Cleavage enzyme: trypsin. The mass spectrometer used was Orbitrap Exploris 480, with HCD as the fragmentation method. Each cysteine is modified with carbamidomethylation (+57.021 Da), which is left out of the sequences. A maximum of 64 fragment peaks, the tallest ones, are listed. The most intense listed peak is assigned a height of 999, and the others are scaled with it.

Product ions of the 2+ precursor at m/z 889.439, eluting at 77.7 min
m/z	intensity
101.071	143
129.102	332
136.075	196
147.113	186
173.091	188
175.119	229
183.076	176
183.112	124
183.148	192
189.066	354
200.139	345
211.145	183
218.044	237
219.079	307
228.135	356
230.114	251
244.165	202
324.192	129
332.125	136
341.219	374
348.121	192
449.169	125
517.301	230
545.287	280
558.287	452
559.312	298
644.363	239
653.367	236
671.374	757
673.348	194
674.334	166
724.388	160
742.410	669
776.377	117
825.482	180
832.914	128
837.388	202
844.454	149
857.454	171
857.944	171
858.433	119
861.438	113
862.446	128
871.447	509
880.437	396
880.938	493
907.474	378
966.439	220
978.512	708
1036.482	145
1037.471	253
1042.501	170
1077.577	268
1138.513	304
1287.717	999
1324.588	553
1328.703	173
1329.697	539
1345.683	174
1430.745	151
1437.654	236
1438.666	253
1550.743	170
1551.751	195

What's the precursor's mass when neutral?
First m/z − 1.00728, then × 2: 1776.863 Da.

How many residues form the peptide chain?
The peptide has 15 residues.

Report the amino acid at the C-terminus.
Arginine, symbol R.

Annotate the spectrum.
175.12 -> y1 +R; 545.29 -> y4 +PLC; 674.33 -> y5 +E; 837.39 -> y6 +Y; 966.44 -> y7 +E; 1037.47 -> y8 +A; 1138.51 -> y9 +T; 1324.59 -> y11 +GE; 1437.65 -> y12 +L; 1550.74 -> y13 +L; 228.14 -> b2 +QV; 341.22 -> b3 +L; 324.19 -> b3-NH3; 724.39 -> b7-NH3; 101.07 -> a1; 200.14 -> a2; 880.44 -> parent-H2O++; 880.94 -> parent-NH3++; 136.08 -> imm Y; 1438.67 -> y12 isotope; 1551.75 -> y13 isotope

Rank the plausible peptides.
QVLLGETAEYEPLCR
Est. probability: 90%

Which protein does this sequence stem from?
Thymidine kinase (tdk, Q8A5G4, Bacteroides thetaiotaomicron), residues 171 to 185 (not unique: other genes encoding it, 2).